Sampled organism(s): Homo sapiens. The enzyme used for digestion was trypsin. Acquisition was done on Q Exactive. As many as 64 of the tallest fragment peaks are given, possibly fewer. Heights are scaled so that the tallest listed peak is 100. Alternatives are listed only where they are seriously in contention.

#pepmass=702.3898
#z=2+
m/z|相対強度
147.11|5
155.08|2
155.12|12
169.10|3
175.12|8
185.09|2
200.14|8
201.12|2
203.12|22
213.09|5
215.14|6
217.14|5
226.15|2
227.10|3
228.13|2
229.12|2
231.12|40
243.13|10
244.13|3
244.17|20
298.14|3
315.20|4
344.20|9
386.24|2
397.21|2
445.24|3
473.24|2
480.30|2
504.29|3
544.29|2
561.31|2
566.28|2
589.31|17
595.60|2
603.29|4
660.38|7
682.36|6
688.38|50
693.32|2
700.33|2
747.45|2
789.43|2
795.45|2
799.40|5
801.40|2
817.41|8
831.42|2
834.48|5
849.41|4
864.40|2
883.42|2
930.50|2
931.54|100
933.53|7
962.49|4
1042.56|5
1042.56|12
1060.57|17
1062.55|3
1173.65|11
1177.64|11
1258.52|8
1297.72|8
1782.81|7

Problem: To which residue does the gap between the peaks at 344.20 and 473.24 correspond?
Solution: The distance between the peaks is 129.04, which fits the residue mass of glutamate (E), 129.04.

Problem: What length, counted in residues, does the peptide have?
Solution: 13 residues long.

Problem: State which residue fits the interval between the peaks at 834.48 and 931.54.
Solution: The interval measures 97.06 and matches proline (P), residue mass 97.05.

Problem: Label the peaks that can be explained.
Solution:
  147.11 y1
  244.17 y2
  480.30 y4
  747.45 y7
  834.48 y8
  931.54 y9
  1060.57 y10
  1173.65 y11
  231.12 b2
  344.20 b3
  473.24 b4
  226.15 y2-H2O
  1042.56 y10-H2O
  203.12 a2
  445.24 a4
  155.08 internal-GP
  185.09 internal-PS
  215.14 internal-IE-CO
  227.10 internal-EP
  243.13 internal-IE

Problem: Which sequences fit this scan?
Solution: VMIEPSGPIHVPK
Reliability: 99%

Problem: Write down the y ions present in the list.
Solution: y1, y2, y4, y7, y8, y9, y10 and y11.

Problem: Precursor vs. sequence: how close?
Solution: The expected m/z is 702.3894, making the error +0.6 ppm.